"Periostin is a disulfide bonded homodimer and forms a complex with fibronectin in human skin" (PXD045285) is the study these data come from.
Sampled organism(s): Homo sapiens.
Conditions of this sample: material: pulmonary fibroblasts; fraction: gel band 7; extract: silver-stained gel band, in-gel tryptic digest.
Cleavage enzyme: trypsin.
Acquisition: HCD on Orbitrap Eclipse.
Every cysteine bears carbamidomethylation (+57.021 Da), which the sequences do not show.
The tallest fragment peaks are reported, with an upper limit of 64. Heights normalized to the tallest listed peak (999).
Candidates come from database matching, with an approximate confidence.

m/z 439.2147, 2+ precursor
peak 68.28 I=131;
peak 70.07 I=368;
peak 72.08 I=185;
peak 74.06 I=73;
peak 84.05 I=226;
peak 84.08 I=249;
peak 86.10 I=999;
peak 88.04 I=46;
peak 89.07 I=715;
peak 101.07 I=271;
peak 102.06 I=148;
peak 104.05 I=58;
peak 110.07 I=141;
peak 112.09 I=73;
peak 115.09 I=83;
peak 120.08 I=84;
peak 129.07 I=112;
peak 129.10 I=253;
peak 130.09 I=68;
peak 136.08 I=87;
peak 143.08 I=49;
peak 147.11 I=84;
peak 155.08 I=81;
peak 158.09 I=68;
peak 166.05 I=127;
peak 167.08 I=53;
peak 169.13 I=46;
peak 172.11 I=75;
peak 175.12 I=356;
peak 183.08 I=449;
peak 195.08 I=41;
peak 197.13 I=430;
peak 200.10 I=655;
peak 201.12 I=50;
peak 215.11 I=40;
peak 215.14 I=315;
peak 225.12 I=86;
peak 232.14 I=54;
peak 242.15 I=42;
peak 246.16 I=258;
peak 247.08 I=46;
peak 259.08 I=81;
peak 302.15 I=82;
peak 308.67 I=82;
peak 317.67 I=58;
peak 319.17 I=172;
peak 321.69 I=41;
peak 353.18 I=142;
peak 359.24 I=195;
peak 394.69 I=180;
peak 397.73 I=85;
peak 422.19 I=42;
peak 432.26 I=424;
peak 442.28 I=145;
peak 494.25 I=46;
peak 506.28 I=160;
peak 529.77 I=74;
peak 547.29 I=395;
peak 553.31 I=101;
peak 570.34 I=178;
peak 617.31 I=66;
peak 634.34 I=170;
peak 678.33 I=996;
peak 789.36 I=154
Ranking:
1. AQMDLSGR | 99%
Modifications: none
Chemical formula: C34H60N12O13S
Backbone bonds with an ion: 6 of 7
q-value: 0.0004
Protein: Coagulation factor XIII A chain (F13A1, P00488)
Identified fragments: 86.10 imm L/I; 678.33 y6; 200.10 b2; 183.08 b2-NH3; 432.26 y4; 547.29 y5; 175.12 y1; 101.07 imm Q; 84.05 imm Q-NH3; 394.69 y7-H2O 2+; 319.17 y3; 789.36 y7-NH3; 302.15 y3-NH3; 172.11 a2; 112.09 imm R-NH3; 158.09 y1-NH3; 104.05 imm M; 232.14 y2; 201.12 internal LS; 88.04 imm D; 247.08 internal MD; 215.11 y2-NH3